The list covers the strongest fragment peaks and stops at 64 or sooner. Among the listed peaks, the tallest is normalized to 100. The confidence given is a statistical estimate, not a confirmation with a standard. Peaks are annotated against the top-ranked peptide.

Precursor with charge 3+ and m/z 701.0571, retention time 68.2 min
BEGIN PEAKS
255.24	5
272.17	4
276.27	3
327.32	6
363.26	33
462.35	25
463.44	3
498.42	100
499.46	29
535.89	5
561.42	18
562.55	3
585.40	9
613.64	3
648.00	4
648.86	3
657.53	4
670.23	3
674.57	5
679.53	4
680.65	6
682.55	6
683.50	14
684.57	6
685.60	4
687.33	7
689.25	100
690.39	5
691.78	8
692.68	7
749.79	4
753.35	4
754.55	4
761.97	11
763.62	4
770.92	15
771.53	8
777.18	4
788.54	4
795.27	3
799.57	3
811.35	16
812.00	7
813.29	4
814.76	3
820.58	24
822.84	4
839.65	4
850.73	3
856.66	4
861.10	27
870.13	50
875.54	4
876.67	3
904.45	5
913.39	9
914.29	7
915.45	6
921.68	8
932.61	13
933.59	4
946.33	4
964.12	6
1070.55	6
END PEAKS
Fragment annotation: 276.27 = y2 | 363.26 = y3 | 462.35 = y4 | 561.42 = y5 | 674.57 = y6 | 788.54 = y7 | 875.54 = y8 | 932.61 = y9 | 1070.55 = b10 | 535.89 = b10^2+ | 585.40 = b11^2+ | 770.92 = b15^2+ | 820.58 = b16^2+ | 870.13 = b17^2+ | 913.39 = b18^2+ | 964.12 = b19^2+ | 761.97 = b15-18^2+ | 861.10 = b17-18^2+ | 463.44 = y4 13C | 562.55 = y5 13C | 933.59 = y9 13C
Top candidate: KIESVDVLDAVGSNIVVSTR
Probability correct: 0.99
Chemical formula: C90H157N25O32
Calculated mass: 2100.1426 Da
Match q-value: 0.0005
Observed mass: 2100.149 Da
Order not fixed by the main ion series: K1-A10

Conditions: Taxon: Magallana gigas. Experimental condition: material: gill mitochondria. Digestion enzyme: trypsin. These are CID spectra. Low-resolution MS/MS; allow 0.5 m/z on fragment masses.